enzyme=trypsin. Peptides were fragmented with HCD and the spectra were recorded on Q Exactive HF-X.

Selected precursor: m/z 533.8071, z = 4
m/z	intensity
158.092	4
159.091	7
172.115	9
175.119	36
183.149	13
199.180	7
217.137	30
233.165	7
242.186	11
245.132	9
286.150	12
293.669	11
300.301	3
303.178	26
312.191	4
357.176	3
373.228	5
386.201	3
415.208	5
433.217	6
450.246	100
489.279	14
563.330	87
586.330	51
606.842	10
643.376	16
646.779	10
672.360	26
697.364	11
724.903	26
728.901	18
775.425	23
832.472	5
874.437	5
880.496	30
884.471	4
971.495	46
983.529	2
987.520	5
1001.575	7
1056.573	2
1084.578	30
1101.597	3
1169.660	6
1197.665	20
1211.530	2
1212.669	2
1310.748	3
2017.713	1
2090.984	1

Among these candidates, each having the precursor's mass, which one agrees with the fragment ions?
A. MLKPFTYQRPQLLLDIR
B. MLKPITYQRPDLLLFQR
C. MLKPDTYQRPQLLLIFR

Result: B, MLKPITYQRPDLLLFQR. Matches among the b and y ions: 4 for A, 13 for B and 4 for C.

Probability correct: 0.99
What each peak is: 450.25 (y3), 563.33 (y4), 175.12 (y1), 217.14 (a2), 880.50 (y14++), 672.36 (b11++), 303.18 (y2), 724.90 (y11++), 775.43 (y12++), 728.90 (b12++), 643.38 (y10++), 286.15 (y2-NH3), 242.19 (int(LK)), 245.13 (b2), 1001.58 (y8), 433.22 (y3-NH3), 373.23 (b3), 158.09 (y1-NH3), 312.19 (int(PIT))